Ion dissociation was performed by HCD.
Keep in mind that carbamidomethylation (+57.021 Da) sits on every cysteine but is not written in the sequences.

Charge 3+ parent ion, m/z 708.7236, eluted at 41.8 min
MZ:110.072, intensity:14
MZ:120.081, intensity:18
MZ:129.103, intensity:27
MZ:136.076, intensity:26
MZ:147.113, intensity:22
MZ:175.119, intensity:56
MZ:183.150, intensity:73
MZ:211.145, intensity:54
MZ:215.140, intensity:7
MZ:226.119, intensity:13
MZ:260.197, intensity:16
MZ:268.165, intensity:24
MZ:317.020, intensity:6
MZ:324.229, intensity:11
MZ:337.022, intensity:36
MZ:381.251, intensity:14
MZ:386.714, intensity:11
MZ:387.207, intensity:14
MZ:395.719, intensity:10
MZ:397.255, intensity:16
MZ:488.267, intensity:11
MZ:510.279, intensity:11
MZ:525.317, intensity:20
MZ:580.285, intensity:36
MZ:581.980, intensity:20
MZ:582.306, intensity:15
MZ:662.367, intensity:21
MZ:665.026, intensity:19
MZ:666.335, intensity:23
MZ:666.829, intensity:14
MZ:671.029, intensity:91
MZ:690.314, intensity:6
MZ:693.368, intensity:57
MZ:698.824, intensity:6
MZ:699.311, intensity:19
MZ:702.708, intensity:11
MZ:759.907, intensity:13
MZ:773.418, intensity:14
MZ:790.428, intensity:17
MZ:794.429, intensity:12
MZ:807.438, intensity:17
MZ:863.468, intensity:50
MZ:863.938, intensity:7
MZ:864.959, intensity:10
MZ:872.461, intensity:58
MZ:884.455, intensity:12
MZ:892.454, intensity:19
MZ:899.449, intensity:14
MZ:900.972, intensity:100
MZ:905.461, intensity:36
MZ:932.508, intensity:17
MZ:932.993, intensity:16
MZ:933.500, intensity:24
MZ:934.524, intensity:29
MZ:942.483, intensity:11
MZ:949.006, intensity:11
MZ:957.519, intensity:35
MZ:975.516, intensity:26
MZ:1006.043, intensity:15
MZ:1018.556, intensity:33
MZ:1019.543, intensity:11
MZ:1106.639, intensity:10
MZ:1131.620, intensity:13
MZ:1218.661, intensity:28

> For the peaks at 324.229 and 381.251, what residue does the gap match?
The interval measures 57.022 and matches glycine (G), residue mass 57.021.

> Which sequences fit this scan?
IPLGPQSNVSLLDQHQHLK, 99%

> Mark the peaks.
{"y1+": 147.113, "y2+": 260.197, "y3+": 397.255, "y4+": 525.317, "y5+": 662.367, "y6+": 790.428, "y6++": 395.719, "y7+": 905.461, "y8+": 1018.556, "y9+": 1131.620, "y10+": 1218.661, "y13++": 759.907, "y15++": 872.461, "y16++": 900.972, "y17++": 957.519, "y18++": 1006.043, "y18+++": 671.029, "b2+": 211.145, "b3+": 324.229, "b4+": 381.251, "b8+": 807.438, "b17++": 932.993, "y1-H2O+": 129.103, "y6-NH3++": 387.207, "y15-H2O++": 863.468, "y15-NH3++": 863.938, "y16-NH3++": 892.454, "y17-NH3++": 949.006, "b10-H2O+": 975.516, "a2+": 183.150, "internal-PQ": 226.119, "internal-PLG": 268.165, "H immonium": 110.072, "b17++ 13C": 933.500}